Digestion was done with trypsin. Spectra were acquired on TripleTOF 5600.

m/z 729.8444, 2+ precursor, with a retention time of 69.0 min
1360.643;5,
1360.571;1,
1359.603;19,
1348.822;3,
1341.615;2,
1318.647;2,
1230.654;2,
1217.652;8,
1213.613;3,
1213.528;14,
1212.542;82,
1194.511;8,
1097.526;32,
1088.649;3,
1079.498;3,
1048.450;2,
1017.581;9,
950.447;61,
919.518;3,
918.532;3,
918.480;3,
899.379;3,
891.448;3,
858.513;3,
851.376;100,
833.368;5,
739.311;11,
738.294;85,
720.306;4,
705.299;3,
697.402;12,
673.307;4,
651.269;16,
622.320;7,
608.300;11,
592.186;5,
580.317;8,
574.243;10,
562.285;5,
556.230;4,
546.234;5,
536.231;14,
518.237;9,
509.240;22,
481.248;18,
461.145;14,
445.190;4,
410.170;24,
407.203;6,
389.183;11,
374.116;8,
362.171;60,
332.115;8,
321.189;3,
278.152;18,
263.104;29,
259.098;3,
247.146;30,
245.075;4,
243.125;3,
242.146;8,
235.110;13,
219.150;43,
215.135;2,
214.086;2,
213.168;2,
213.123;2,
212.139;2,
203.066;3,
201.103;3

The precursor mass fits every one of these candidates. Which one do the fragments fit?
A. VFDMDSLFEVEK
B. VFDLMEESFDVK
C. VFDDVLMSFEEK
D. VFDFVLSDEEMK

Answer: D
Matched b and y ions by option: 5 for A, 6 for B, 5 for C and 14 for D.

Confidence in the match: firm
Labelled peaks:
mz,ion
851.376,y7
738.294,y6
1212.542,y10
950.447,y8
362.171,b3
219.150,a2
1097.526,y9
247.146,b2
263.104,int. FD
410.170,int. FDF
509.240,b4
1359.603,y11
278.152,y2
651.269,y5
536.231,y4
389.183,y3-18
608.300,b5
518.237,y4-18
1194.511,y10-18
374.116,int. DEE
407.203,y3
833.368,y7-18
445.190,int. LSDE
245.075,int. DE
1079.498,y9-18
203.066,int. SD
1341.615,y11-18